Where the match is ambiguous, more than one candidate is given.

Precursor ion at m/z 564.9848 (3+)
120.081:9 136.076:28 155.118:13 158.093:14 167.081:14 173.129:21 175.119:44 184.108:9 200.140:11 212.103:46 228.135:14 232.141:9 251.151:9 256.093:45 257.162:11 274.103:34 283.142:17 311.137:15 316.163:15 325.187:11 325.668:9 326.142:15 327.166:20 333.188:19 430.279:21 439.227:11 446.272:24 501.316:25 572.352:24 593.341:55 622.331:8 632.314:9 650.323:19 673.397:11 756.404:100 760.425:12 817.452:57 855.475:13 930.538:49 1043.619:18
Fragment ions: 175.12 [y1 +R]; 430.28 [y4 +GVV]; 501.32 [y5 +A]; 572.35 [y6 +A]; 673.40 [y7 +T]; 760.43 [y8 +S]; 817.45 [y9 +G]; 930.54 [y10 +L]; 1043.62 [y11 +L]; 212.10 [b2 +PN]; 325.19 [b3 +I]; 650.32 [b6 +STH]; 325.67 [b6++]; 158.09 [y1-NH3]; 257.16 [y2-NH3]; 632.31 [b6-H2O]; 184.11 [a2]; 622.33 [a6]; 200.14 [int(NI-CO)]; 228.14 [int(NI)]; 251.15 [int(HL)]; 439.23 [int(ISTH)]
Assignment: PNISTHLLGSTAAGVVR (99%)
Modified residues: none; Monoisotopic mass: 1691.9319 Da; Mass error: +0.4 ppm; Bonds covered: 11 of 16; Protein match: Universal stress protein (uspG2, B4EX86); Position in protein: 116-132; Precursor neutral mass: 1691.933 Da

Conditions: The study covers Candida albicans and Proteus mirabilis HI4320. Recorded for this sample: strain: HI4320; medium: KBM cell culture medium; treatment: none (unconditioned medium); time: 5 h. Enzymatic digestion was performed using trypsin. Instrument for these spectra: Q Exactive HF.